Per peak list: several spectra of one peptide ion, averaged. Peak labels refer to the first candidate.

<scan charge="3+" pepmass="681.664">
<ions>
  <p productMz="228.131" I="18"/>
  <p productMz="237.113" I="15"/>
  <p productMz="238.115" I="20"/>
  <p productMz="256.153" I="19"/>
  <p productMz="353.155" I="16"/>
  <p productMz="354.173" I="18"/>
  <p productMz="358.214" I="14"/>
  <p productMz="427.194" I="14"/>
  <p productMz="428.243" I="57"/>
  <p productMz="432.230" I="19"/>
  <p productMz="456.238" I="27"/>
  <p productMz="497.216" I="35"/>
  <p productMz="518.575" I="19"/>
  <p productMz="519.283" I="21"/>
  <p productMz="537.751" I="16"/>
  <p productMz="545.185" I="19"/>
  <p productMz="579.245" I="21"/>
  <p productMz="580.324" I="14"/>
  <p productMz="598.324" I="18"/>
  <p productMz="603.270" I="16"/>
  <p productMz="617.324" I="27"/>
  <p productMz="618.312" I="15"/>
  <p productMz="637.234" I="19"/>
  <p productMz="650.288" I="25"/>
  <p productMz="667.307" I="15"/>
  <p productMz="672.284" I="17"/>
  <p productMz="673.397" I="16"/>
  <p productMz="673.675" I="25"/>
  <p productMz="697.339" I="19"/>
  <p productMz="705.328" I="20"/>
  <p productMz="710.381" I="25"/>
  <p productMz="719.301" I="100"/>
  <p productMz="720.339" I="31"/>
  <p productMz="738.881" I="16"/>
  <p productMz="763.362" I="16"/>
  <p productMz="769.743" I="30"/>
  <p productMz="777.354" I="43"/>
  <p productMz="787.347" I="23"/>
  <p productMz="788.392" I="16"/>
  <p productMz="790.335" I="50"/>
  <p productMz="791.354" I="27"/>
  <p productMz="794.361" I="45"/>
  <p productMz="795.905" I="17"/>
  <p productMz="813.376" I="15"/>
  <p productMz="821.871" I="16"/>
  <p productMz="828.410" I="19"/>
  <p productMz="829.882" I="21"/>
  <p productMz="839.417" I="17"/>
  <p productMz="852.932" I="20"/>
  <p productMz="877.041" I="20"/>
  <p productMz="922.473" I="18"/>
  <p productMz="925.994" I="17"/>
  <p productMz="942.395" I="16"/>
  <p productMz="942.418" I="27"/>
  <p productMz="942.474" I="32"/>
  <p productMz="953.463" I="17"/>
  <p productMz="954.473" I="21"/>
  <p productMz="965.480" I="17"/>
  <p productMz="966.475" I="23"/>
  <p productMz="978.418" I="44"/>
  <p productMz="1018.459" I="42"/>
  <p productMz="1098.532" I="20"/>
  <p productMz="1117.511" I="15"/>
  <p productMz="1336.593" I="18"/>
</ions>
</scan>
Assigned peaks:
432.230 → y3
719.301 → y6
790.335 → y7
978.418 → y9
603.270 → y11++
794.361 → y15++
829.882 → y16++
456.238 → b5
428.243 → a5
First choice: VDGLAPGVENLSTAGDDAWR
Probability correct: 90%
Competing matches: none
Chemical formula: C87H135N25O32 | Calculated mass: 2041.9705 Da | Bond coverage: 7 of 19

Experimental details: This one is from Zea mays. Fragmentation technique: CID.